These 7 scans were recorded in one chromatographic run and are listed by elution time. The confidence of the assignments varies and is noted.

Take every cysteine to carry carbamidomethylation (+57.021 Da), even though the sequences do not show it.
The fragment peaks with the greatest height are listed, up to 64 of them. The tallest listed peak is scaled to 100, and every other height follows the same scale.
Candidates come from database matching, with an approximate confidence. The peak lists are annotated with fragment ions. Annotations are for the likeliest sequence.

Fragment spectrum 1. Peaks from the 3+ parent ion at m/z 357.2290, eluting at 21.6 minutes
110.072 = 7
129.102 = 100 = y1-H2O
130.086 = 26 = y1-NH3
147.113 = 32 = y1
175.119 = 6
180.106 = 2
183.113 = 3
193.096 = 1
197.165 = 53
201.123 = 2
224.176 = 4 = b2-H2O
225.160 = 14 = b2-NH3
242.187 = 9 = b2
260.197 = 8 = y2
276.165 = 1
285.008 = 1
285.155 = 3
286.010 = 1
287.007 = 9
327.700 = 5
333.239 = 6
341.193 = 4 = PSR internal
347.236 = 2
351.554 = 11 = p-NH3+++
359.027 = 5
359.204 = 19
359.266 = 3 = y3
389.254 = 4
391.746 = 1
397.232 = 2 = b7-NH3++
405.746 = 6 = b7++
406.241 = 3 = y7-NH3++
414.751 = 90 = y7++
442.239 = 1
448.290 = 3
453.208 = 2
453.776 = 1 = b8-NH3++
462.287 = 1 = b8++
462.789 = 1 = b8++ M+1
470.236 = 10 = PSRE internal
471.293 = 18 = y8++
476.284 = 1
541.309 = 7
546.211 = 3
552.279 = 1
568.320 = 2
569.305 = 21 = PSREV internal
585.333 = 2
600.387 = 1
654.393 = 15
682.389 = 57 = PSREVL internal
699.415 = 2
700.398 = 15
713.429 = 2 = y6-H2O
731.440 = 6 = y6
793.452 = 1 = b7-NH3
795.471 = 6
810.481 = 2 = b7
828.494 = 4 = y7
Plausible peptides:
1) KIPSREVLK | 99%

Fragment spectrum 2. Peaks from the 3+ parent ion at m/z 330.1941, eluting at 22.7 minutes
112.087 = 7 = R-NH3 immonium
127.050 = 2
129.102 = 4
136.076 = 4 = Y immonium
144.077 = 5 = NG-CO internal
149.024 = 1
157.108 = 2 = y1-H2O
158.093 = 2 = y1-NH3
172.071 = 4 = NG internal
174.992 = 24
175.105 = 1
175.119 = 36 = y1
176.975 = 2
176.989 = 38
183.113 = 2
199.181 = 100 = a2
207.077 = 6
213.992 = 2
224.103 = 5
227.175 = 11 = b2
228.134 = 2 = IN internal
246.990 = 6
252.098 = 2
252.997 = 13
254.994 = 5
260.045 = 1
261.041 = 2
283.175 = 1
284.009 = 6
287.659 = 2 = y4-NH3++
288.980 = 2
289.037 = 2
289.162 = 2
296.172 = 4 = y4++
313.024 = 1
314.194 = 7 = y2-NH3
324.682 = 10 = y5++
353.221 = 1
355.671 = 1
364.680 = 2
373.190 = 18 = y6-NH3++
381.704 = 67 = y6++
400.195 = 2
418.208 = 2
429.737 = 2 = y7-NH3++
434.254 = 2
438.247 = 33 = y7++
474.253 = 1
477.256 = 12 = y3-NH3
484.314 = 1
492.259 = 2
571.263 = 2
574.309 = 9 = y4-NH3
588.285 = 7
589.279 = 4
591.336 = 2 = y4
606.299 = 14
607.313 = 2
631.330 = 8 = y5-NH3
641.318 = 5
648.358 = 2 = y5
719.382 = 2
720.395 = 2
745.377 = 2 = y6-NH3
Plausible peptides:
1) LINGPYRR | 99%

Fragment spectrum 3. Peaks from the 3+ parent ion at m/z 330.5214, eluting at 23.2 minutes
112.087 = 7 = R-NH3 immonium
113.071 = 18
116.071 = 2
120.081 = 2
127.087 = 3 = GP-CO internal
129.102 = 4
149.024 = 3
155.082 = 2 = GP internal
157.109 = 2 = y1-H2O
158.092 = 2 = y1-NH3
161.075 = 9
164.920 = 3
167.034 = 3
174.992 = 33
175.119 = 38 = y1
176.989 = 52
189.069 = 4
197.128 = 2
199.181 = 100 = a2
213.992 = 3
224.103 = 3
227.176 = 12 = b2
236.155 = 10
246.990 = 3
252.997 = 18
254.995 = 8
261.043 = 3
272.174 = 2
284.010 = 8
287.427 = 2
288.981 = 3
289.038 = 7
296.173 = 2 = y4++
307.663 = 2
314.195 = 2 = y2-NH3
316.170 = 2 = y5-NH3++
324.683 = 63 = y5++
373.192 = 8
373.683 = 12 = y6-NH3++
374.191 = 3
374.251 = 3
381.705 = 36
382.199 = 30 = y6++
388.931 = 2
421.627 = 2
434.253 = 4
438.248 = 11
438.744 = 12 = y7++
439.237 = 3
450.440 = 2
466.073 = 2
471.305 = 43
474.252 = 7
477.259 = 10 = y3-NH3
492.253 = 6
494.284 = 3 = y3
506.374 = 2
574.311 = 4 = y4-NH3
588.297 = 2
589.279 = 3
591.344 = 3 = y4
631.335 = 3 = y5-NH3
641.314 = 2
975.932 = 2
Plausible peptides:
1) LIN(+0.98)GPYRR | 99%

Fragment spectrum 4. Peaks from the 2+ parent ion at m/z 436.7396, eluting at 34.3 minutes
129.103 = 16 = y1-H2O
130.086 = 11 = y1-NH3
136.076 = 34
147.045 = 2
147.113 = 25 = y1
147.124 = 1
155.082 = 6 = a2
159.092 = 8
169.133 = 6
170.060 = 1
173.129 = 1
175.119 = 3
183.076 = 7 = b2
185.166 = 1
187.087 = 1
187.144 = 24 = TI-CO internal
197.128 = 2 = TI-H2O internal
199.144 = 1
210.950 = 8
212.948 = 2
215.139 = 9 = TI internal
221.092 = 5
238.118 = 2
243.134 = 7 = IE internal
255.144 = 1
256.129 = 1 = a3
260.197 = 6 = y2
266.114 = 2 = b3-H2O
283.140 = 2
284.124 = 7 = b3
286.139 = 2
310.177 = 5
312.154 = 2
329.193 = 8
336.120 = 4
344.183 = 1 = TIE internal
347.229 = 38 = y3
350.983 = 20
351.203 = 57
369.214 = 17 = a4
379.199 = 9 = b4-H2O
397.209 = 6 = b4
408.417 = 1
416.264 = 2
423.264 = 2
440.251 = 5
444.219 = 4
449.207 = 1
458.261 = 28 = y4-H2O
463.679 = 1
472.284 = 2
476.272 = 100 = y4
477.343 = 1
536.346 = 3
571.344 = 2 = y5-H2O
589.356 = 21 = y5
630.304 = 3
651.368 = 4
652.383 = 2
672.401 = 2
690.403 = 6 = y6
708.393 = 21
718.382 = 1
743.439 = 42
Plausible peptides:
1) (-17.03)-QATIESLK | 99%

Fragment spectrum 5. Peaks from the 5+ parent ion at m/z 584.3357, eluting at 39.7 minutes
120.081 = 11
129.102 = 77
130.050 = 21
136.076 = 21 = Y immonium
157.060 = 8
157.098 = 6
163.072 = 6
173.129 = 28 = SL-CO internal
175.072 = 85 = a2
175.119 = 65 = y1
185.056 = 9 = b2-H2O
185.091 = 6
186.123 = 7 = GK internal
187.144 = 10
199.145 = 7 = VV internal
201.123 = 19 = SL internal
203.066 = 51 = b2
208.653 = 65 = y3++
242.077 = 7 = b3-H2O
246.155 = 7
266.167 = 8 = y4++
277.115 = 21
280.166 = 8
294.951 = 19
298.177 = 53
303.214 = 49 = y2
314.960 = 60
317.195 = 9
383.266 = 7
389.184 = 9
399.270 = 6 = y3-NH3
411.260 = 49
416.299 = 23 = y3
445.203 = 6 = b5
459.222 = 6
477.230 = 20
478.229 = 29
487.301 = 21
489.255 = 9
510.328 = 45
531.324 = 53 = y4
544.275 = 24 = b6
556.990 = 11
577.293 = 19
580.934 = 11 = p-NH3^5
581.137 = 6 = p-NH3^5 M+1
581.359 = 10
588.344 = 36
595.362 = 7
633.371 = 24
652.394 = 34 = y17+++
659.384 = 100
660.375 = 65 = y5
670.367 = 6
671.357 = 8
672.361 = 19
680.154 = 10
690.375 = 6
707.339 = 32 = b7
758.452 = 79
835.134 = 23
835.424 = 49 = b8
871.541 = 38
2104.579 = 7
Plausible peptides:
1) DSGGKVYKQATIESLKRVVVVEDIKR | 90%

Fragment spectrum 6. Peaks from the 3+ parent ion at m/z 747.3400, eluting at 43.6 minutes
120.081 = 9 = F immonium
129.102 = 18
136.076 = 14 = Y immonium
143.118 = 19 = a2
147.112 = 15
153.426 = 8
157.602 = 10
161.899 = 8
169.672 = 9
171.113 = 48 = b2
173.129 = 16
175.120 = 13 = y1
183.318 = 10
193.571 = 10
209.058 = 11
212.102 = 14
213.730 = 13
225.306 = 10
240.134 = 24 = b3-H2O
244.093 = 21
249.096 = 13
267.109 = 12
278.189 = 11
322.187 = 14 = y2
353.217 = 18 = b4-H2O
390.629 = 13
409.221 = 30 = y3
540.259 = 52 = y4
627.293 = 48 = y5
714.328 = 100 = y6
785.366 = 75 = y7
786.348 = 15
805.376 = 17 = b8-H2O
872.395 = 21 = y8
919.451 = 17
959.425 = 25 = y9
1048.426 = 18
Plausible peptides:
1) VASLSDSYLDQ(+0.98)TSSASSMSFR | 75%
2) VASLSDSYLDQTSSASSMSFR isolated at M+1 | 25%

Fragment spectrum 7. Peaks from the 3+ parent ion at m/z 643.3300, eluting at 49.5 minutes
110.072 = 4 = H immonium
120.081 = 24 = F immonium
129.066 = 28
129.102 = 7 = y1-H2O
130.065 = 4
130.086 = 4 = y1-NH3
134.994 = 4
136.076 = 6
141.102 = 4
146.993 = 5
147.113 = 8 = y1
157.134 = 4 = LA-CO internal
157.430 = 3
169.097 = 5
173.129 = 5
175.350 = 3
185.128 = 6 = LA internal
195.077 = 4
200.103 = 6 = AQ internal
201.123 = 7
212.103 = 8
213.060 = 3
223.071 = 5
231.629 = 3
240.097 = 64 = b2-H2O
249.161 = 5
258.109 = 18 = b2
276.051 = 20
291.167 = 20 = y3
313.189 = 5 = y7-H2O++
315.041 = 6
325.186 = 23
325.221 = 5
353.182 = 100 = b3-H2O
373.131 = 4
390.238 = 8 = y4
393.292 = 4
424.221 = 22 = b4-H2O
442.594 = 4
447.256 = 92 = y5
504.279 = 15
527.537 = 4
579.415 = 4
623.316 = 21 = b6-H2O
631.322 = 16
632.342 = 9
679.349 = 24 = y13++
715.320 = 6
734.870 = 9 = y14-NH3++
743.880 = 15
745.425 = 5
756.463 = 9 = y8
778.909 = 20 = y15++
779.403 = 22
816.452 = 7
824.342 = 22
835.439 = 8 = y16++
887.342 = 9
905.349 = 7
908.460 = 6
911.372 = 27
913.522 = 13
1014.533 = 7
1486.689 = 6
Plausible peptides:
1) EQLAQAMFDHIPVGVGSK isolated at M+1 | 90%

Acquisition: Species of origin: Homo sapiens. The digest was prepared with trypsin. Fragmented by HCD.